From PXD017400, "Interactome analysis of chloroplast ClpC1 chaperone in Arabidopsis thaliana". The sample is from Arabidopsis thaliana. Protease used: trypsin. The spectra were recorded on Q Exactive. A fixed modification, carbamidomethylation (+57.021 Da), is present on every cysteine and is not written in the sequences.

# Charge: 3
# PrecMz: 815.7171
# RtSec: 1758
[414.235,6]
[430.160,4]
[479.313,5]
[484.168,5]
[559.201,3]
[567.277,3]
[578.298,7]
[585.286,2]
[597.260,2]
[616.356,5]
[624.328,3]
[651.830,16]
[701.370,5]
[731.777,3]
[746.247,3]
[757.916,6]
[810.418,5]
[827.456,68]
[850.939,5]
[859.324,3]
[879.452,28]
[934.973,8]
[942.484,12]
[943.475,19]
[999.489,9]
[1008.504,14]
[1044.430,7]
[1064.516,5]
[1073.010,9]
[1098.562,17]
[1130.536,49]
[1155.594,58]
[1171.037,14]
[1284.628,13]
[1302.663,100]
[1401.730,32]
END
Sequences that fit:
1) NADEEEGGELVFGGVDPNHFKGK, 99%
Molecular formula: C106H157N29O38
Explained intensity: 89%
Backbone bonds with an ion: 14 of 22
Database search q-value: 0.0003
Assignments: 414.235 -> y7++, 430.160 -> b4, 559.201 -> b5, 578.298 -> y11++, 616.356 -> y5, 624.328 -> int(PNHFK), 651.830 -> y12++, 701.370 -> y13++, 757.916 -> y14++, 810.418 -> y7-NH3, 827.456 -> y7, 850.939 -> y16++, 879.452 -> y17++, 934.973 -> y18-H2O++, 942.484 -> y8, 999.489 -> y19-H2O++, 1008.504 -> y19++, 1044.430 -> b10, 1064.516 -> y20-NH3++, 1073.010 -> y20++, 1098.562 -> y10, 1130.536 -> y21++, 1155.594 -> y11, 1284.628 -> y12-H2O, 1302.663 -> y12, 1401.730 -> y13